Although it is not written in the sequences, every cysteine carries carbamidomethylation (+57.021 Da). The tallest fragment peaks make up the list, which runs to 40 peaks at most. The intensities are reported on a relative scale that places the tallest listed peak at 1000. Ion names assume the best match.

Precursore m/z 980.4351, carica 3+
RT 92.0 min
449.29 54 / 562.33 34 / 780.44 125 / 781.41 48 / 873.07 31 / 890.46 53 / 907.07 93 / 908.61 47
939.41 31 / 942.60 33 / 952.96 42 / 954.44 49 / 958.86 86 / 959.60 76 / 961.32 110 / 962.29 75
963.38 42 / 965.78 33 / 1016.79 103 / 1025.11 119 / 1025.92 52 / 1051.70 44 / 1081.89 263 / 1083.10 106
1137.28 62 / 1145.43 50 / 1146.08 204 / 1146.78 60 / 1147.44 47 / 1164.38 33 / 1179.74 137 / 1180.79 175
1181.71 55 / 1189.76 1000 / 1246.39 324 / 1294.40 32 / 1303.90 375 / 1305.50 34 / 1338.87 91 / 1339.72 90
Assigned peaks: y9 1164.38 | y16++ 961.32 | y18++ 1081.89 | y19++ 1146.08 | y20++ 1189.76 | y21++ 1246.39 | y22++ 1303.90 | y23++ 1338.87 | b4 449.29 | b5 562.33 | y9-NH3 1147.44 | y20-H2O++ 1180.79 | y17-H2O++ or b18++ 1016.79
Likeliest peptide: M(+15.99)DADLSQLQTEVEEAVQECRN(+0.98)AEEK, 55%; else M(+15.99)DADLSQLQTEVEEAVQ(+0.98)ECRNAEEK, 20%; else another sequence or form, 25%

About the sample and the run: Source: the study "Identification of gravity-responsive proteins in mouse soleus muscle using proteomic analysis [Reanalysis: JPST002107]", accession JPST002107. The biological material was derived from Mus musculus. The proteins were cleaved with trypsin. Data were collected with CID fragmentation on LTQ Orbitrap Elite. Low-resolution MS/MS; allow 0.5 m/z on fragment masses.